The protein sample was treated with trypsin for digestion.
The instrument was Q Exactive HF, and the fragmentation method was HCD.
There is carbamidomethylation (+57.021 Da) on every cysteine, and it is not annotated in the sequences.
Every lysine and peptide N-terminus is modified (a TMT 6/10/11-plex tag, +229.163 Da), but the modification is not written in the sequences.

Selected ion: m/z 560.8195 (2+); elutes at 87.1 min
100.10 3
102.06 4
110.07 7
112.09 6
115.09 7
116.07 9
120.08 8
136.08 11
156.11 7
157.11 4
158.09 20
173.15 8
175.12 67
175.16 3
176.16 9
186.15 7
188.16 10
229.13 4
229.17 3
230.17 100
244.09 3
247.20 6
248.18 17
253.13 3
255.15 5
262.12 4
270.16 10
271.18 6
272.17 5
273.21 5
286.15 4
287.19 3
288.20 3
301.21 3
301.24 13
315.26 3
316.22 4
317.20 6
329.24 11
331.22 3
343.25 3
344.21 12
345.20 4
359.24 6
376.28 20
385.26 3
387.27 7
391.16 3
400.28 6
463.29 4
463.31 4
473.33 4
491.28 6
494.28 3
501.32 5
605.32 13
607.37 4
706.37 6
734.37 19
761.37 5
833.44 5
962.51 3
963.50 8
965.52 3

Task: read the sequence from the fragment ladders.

With a charge of 2+, the precursor at m/z 560.8195 amounts to 1119.624 Da as a neutral molecule.

Stepping through the y ions from the C-terminus, beginning from water plus a proton (19.018):
y1 175.12: +156.10 = R
y2 288.20: +113.08 = L/I
y3 387.27: +99.07 = V
Spacing between the final y ion and MH+: 733.36 = unidentified residues

The b series goes from the N-terminus, and its starting value is a proton (1.007):
b1 344.21: +343.20 = N with the terminal +229.16
b2 491.28: +147.07 = F
b3 605.32: +114.04 = N
b4 734.37: +129.05 = E
b5 833.44: +99.07 = V
From: last b ion; to: whole peptide (MH+ - H2O); difference: 269.18 = perhaps L/I + R (order unknown)

Peptide match NFNEVLR; calc. mass 1119.624 Da. The mass differences alone cannot distinguish L from I.

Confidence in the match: confident
What each peak is:
102.06 → imm E
112.09 → imm R-NH3
120.08 → imm F
157.11 → y1-H2O
158.09 → y1-NH3
175.12 → y1
230.17 → tag ion
271.18 → y2-NH3
288.20 → y2
316.22 → a1
344.21 → b1
387.27 → y3
391.16 → int(FNE)
463.29 → a2
491.28 → b2
605.32 → b3
706.37 → a4
734.37 → b4
833.44 → b5